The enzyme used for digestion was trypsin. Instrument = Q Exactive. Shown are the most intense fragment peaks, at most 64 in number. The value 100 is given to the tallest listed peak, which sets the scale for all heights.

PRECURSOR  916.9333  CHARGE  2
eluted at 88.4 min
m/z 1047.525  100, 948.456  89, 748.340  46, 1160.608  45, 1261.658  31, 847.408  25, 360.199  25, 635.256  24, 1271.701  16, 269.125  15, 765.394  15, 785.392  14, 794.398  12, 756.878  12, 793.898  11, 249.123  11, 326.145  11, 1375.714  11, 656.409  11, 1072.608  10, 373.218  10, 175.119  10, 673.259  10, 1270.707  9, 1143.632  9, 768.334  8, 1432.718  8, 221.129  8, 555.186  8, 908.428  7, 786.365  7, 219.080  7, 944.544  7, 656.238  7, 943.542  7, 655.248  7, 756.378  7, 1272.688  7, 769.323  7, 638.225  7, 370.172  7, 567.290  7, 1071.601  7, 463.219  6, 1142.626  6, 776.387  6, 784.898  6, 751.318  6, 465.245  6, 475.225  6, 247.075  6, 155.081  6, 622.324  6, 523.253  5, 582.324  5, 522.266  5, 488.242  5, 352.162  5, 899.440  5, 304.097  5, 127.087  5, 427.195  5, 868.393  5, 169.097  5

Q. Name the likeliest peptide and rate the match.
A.
- DMGPGNTIVTVLC(cam)DGGAR - secure, 99%

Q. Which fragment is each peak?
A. 175.119 (y1); 360.199 (y4); 475.225 (y5); 635.256 (y6); 748.340 (y7); 847.408 (y8); 948.456 (y9); 1047.525 (y10); 1160.608 (y11); 1261.658 (y12); 1432.718 (y14); 765.394 (y15²⁺); 793.898 (y16²⁺); 247.075 (b2); 304.097 (b3); 673.259 (b7); 622.324 (y12-H2O²⁺); 756.378 (y15-H2O²⁺); 756.878 (y15-NH3²⁺); 784.898 (y16-H2O²⁺); 785.392 (y16-NH3²⁺); 555.186 (b6-NH3); 655.248 (b7-H2O); 656.238 (b7-NH3); 768.334 (b8-H2O); 769.323 (b8-NH3); 868.393 (b9-NH3); 219.080 (a2); 908.428 (precursor-NH3²⁺); 127.087 (int(GP-CO)); 155.081 (int(GP)); 269.125 (int(PGN)); 326.145 (int(GPGN)); 370.172 (int(PGNT)); 582.324 (int(PGNTIV)); 794.398 (y16²⁺ 13C)
Likely interfering peptide: TFVDVGAAQGMVPVTIAR (2+, m/z 916.49): 249.123 (b2); 463.219 (b4); 656.409 (y6); 943.542 (y9); 1071.601 (y10)